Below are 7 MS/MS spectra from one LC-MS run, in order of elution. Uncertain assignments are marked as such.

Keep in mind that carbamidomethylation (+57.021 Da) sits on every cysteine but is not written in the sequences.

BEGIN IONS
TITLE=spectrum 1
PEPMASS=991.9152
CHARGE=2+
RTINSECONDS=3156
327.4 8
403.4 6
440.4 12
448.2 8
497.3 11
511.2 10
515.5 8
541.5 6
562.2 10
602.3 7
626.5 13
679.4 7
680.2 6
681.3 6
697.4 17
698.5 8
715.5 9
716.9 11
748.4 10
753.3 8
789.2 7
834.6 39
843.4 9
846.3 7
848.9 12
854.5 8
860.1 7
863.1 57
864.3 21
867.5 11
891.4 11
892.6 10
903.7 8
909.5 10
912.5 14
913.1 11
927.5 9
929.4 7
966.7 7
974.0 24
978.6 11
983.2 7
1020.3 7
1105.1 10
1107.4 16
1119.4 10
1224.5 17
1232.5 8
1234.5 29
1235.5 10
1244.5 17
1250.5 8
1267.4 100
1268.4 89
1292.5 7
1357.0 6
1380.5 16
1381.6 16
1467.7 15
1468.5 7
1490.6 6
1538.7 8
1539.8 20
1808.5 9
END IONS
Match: SAVGEASICEDDDWSGER
P(correct): 90%
Runners-up: none close
Ion assignments:
448.2 → y4
497.3 → b6-H2O
602.3 → b7
697.4 → b8-H2O
698.5 → b8-H2O M+1
715.5 → b8
834.6 → y14++
846.3 → y7-H2O
854.5 → y15-H2O++
863.1 → y15++
913.1 → y16++
1119.4 → b11
1234.5 → b12
1235.5 → b12 M+1
1250.5 → y10-H2O
1381.6 → y11
1539.8 → y13

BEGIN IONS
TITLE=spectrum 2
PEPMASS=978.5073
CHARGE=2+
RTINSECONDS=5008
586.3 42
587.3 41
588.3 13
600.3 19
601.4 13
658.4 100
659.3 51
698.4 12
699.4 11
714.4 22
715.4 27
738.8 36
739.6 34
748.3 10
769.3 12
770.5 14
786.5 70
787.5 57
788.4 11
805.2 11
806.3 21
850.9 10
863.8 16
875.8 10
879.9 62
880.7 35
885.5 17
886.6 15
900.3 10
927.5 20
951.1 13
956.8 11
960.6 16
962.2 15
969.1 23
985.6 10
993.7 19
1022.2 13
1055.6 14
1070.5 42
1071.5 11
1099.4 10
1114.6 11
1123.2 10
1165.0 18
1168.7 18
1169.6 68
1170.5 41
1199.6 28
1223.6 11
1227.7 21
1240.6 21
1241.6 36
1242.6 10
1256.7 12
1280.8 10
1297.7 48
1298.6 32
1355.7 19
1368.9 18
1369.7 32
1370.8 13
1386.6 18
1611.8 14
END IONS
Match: DARNKLNDLEEALQQAK
P(correct): 35%
Runners-up: WQDRPM[+15.9949]QPLVSQGQLR as its M+1 isotope, 25%; anything else, 40%
Ion assignments for the leading candidate:
658.4 → y6
659.3 → y6 M+1
698.4 → b6
787.5 → y7
788.4 → y7 M+1
885.5 → y15++
927.5 → b8
1169.6 → b10
1170.5 → b10 M+1
1240.6 → y11-H2O
1241.6 → y11-NH3
1242.6 → y11-NH3 M+1
1369.7 → b12
1370.8 → b12 M+1

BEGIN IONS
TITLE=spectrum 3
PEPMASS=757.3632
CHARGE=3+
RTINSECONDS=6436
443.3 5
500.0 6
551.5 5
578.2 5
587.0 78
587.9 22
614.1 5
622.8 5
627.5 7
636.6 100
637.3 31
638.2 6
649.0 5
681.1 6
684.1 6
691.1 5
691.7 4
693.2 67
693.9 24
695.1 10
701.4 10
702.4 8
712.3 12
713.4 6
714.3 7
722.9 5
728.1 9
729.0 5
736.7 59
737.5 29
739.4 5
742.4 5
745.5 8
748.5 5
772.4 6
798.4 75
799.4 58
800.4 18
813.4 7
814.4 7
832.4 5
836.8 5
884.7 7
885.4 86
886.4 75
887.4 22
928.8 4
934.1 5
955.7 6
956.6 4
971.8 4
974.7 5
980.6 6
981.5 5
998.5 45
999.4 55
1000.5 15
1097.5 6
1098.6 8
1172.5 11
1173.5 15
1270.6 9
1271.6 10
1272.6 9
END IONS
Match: NPQGPFATCQAVLSPSEYFR as its M+1 isotope
P(correct): 60%
Runners-up: NPQGPFATCQ[+0.9840]AVLSPSEYFR, 10%; N[+0.9840]PQGPFATCQAVLSPSEYFR, 5%; NPQ[+0.9840]GPFATCQAVLSPSEYFR, 5%; anything else, 20%
Ion assignments for the leading candidate:
443.3 → y7++
587.0 → b11++
636.6 → b12++
649.0 → y11++
693.2 → b13++
701.4 → y5
712.3 → b7
713.4 → b7 M+1
736.7 → b14++
798.4 → y6
813.4 → b8
885.4 → y7
998.5 → y8
1172.5 → b11
1271.6 → b12
1272.6 → b12 M+1

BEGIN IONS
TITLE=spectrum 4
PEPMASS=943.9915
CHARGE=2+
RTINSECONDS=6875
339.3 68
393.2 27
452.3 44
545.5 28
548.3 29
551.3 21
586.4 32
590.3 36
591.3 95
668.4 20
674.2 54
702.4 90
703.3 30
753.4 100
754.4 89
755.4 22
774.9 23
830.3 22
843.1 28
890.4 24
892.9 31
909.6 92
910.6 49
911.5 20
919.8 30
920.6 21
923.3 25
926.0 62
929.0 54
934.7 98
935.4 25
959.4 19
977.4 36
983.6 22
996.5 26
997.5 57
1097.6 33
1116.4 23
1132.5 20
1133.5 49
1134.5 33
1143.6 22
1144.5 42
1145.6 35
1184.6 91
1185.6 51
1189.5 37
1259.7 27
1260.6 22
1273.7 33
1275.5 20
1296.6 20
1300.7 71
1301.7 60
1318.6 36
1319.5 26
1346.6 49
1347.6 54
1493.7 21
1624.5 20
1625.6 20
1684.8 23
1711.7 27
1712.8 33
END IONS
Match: RRWQQQTASAEEQLR
P(correct): 20%
Runners-up: STVSKSILDQSISSFMR as its M+1 isotope, 15%; anything else, 65%
Ion assignments for the leading candidate:
452.3 → y8++
545.5 → y4
674.2 → y5
934.7 → p-H2O++
1132.5 → y10
1684.8 → a14
1712.8 → b14

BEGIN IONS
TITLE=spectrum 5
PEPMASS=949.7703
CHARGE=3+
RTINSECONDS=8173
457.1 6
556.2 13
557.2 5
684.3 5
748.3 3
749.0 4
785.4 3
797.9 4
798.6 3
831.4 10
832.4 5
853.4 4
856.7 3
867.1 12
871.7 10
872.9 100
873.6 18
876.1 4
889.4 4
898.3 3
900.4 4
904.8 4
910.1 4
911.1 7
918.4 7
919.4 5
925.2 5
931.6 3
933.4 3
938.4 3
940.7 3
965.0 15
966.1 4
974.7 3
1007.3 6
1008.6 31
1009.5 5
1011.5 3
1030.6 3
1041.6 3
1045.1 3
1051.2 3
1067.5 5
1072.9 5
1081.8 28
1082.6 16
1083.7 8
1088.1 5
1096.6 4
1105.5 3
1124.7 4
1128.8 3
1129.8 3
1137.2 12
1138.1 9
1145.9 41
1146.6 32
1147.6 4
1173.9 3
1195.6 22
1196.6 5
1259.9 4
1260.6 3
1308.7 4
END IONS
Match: DDPEVQFSWFVDDVEVHTAQ[+0.9840]TQPR as its M+1 isotope
P(correct): 55%
Runners-up: DDPEVQFSWFVDDVEVHTAQTQ[+0.9840]PR as its M+1 isotope, 35%
Ion assignments for the leading candidate:
457.1 → b4
556.2 → b5
557.2 → b5 M+1
749.0 → y13++
785.4 → y7-NH3
798.6 → y14++
831.4 → b7
832.4 → b7 M+1
867.1 → y22-H2O+++ or y22-NH3+++
871.7 → y15++
872.9 → y22+++
900.4 → b8-H2O
918.4 → b8
919.4 → b8 M+1
965.0 → y16++
1008.6 → y17++
1081.8 → y18++
1137.2 → y19-H2O++
1145.9 → y19++
1195.6 → y20++
1308.7 → y22++

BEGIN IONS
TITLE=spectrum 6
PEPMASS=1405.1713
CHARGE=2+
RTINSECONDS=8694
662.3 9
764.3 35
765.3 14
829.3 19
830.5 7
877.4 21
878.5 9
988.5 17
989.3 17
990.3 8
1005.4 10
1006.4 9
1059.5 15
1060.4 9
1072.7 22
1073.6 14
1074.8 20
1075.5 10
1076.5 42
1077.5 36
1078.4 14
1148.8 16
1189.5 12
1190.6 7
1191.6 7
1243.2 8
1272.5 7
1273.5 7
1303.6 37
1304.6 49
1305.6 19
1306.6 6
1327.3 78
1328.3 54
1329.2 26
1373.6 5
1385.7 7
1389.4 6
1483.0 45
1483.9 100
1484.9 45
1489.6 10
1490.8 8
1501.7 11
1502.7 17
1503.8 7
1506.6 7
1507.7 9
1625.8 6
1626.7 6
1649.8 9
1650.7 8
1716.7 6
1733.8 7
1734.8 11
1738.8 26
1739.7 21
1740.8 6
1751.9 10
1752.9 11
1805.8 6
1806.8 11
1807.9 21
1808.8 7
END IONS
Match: ANLTN[+0.9840]FPEN[+0.9840]GTFVVNIAQLSQDDSGR
P(correct): 25%
Runners-up: AN[+0.9840]LTNFPEN[+0.9840]GTFVVNIAQLSQDDSGR, 25%; ANLTNFPEN[+0.9840]GTFVVN[+0.9840]IAQLSQDDSGR, 15%; ANLTNFPEN[+0.9840]GTFVVNIAQ[+0.9840]LSQDDSGR, 5%; anything else, 30%
Ion assignments for the leading candidate:
662.3 → b6
764.3 → y7
765.3 → y7 M+1
877.4 → y8
878.5 → y8 M+1
988.5 → y9-NH3
1005.4 → y9
1059.5 → y10-NH3
1074.8 → y20++
1076.5 → y10
1077.5 → y10 M+1
1189.5 → y11
1190.6 → y11 M+1
1303.6 → y12
1385.7 → y13-NH3
1489.6 → b14-NH3
1490.8 → b14-NH3 M+1
1501.7 → y14
1506.6 → b14
1507.7 → b14 M+1
1716.7 → b16-NH3
1733.8 → b16
1806.8 → y17

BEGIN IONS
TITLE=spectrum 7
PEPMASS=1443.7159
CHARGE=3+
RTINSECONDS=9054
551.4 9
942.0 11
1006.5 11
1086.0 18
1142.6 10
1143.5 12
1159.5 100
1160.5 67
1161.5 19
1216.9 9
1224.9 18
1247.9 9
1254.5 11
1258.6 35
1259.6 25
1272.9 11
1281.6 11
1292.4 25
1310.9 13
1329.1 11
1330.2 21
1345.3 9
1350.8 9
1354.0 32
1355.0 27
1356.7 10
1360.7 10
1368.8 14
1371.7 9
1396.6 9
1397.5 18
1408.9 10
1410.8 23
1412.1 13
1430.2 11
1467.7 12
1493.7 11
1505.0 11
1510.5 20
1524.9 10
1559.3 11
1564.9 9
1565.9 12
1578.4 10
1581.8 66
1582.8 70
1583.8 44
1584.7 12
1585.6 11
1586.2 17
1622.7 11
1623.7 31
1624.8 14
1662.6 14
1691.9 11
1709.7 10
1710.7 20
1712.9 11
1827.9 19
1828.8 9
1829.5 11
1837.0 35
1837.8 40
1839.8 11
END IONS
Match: ILDDLSPHDQFDLISFSSEATTWKPLLVPASTENVN[+0.9840]EAK
P(correct): 45%
Runners-up: ILDDLSPHDQFDLISFSSEATTWKPLLVPASTEN[+0.9840]VNEAK, 40%; anything else, 15%
Ion assignments for the leading candidate:
1006.5 → b9
1086.0 → y20++
1142.6 → y11-H2O or b31+++
1143.5 → y11-NH3
1216.9 → b22++
1281.6 → b11
1310.9 → y24++
1330.2 → y36+++
1345.3 → y25-H2O++
1354.0 → y25++
1396.6 → b12
1410.8 → y26++
1467.7 → y14-H2O or y27++
1524.9 → y28++
1565.9 → y15-NH3
1582.8 → y15
1583.8 → y15 M+1
1622.7 → b14
1662.6 → y30++
1709.7 → b15
1710.7 → y16 or y31-H2O++
1712.9 → b31++
1827.9 → b33++ or y33-H2O++
1837.0 → y33++
1839.8 → b16-NH3

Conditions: Sampled organism(s): Homo sapiens. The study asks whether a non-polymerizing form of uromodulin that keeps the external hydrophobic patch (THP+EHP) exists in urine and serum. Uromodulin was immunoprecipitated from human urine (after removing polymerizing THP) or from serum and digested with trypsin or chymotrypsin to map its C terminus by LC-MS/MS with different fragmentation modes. Sample details: method: Orbitrap Fusion Lumos, trypsin digest, CID. Digestion of the proteins employed trypsin. Fragmented using CID. Fragments were measured at unit resolution, so match them within 0.5 m/z.